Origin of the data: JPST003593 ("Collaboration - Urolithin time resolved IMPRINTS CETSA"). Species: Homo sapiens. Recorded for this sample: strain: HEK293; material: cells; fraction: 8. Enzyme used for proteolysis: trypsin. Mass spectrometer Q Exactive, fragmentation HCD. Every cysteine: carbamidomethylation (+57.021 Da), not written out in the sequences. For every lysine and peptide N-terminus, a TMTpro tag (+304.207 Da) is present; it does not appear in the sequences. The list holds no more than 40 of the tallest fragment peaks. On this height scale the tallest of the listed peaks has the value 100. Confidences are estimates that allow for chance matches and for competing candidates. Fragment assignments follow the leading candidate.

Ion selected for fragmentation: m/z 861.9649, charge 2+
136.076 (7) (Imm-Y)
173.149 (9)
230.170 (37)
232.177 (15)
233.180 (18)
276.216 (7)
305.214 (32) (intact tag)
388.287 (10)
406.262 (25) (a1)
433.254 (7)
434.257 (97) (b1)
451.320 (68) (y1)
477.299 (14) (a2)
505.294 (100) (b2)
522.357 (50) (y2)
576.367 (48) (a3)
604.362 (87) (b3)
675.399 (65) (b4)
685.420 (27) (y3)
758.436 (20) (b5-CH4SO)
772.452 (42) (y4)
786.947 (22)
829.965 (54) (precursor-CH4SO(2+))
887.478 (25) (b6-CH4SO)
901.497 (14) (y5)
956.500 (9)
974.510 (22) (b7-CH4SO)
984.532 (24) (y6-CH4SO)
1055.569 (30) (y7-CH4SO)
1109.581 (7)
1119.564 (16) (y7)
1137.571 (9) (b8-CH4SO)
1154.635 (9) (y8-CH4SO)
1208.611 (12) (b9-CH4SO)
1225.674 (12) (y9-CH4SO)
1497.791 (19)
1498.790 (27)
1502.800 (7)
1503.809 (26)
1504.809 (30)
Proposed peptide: EAVAM[+15.9949]ESYAK (secure, 99%)
Theoretical neutral mass: 1721.9155 Da
Precursor error: -0.2 ppm
Explained intensity: 78%
Organism: Homo sapiens
Measured neutral mass: 1721.915 Da
Order not fixed by the main ion series: none